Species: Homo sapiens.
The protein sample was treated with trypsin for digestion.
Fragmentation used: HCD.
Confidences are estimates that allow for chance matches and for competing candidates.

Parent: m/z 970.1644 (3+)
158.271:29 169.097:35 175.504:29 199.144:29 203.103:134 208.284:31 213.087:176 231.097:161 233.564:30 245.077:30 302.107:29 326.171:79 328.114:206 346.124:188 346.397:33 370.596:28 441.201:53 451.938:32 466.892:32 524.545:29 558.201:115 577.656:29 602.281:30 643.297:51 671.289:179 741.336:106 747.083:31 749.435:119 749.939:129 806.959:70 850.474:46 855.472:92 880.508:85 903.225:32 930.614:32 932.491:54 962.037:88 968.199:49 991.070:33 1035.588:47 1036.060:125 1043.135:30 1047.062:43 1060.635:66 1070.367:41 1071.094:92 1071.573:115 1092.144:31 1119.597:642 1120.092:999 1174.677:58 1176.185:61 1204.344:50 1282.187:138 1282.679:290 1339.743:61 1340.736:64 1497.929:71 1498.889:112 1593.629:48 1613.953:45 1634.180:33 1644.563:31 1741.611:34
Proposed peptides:
1) TEDPDLPAFYFDPLINPISHRHSVK | 0.90
Mods: none
Molecular formula: C134H198N34O39
Precursor error: +5.4 ppm
Intensity explained: 62%
Backbone bonds with an ion: 7 of 24
From protein: Pre-mRNA-processing-splicing factor 8 (PRPF8, Q6P2Q9)
Location: 342-366
Protein's organism: Homo sapiens
Measured neutral mass: 2907.471 Da
Order not fixed by the main ion series: T1-E2, P4-D5, P7-F11, P13-I18, S19-K25
Annotation:
mz,ion
850.474,y7
749.435,y13++
806.959,y14++
1119.597,y19++
1282.187,y22++
231.097,b2
346.124,b3
558.201,b5
671.289,b6
213.087,b2-H2O
328.114,b3-H2O
203.103,a2
643.297,a6
326.171,PDL internal
441.201,DPDL internal
749.939,y13++ isotope
1120.092,y19++ isotope
1282.679,y22++ isotope